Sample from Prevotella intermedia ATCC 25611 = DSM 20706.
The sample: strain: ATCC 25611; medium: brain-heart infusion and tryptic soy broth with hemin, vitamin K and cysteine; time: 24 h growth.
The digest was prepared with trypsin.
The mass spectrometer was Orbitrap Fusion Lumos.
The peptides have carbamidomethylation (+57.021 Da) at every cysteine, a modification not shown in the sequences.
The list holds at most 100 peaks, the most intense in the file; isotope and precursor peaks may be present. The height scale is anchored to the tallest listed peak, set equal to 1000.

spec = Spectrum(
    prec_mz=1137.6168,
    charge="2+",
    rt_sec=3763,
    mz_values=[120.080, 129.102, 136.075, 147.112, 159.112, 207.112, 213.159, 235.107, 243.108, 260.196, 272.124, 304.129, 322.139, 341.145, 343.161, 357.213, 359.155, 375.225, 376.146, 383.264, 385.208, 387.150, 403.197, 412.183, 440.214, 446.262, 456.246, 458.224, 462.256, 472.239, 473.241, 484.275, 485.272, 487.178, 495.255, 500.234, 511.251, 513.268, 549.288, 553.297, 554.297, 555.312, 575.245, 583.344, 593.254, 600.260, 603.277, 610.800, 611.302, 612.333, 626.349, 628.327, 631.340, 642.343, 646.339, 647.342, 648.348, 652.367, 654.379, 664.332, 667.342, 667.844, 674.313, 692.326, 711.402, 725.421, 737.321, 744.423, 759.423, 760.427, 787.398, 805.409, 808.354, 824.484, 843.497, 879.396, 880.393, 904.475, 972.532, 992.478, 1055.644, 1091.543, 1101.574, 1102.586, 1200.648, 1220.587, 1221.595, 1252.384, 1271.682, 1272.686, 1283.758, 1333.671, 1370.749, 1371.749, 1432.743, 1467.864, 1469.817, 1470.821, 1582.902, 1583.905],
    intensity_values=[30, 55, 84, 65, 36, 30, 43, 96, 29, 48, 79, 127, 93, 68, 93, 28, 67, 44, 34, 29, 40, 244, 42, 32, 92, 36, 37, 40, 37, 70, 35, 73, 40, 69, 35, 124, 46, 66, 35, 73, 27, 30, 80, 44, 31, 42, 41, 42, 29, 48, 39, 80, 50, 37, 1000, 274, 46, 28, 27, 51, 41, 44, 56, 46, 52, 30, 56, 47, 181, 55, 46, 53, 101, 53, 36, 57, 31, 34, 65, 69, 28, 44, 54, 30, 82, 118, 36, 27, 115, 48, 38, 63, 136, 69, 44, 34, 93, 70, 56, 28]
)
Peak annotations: 129.10 is y1-H2O+ | 136.08 is Imm-Y | 147.11 is y1+ | 207.11 is a2+ | 213.16 is int VI | 235.11 is b2+ | 260.20 is y2+ | 272.12 is int VGD | 304.13 is b3-H2O+ | 322.14 is b3+ | 343.16 is int VQ[+0.9840]N | 357.21 is y3-H2O+ | 359.16 is int SVGD | 375.23 is y3+ | 383.26 is int IVVA | 385.21 is int GDVI | 387.15 is int PSSD | 403.20 is b4-H2O+ | 456.25 is int Q[+0.9840]NVI | 462.26 is y4+ | 500.23 is int PSSDI | 549.29 is y5+ | 575.25 is b6-H2O+ | 593.25 is b6+ | 628.33 is y6-H2O+ | 646.34 is y6+ | 647.34 is y6+ isotope | 648.35 is y6+ 2nd isotope | 664.33 is a7+ | 674.31 is b7-H2O+ | 692.33 is b7+ | 759.42 is y7+ | 760.43 is y7+ isotope | 787.40 is b8-H2O+ | 805.41 is b8+ | 904.48 is b9+ | 972.53 is y9+ | 1101.57 is y10+ | 1102.59 is y10+ isotope | 1200.65 is y11+ | 1271.68 is y12+ | 1272.69 is y12+ isotope | 1370.75 is y13+ | 1371.75 is y13+ isotope | 1469.82 is y14+ | 1470.82 is y14+ isotope | 1582.90 is y15+ | 1583.91 is y15+ isotope
Peptide: YASVGDVIVVAVQ[+0.9840]NVIPSSDIK 0.95
Mods: deamidation on Q13
Formula: C102H168N24O34
Calculated monoisotopic mass: 2273.2155 Da
Intensity explained: 64%
Taxon: Prevotella intermedia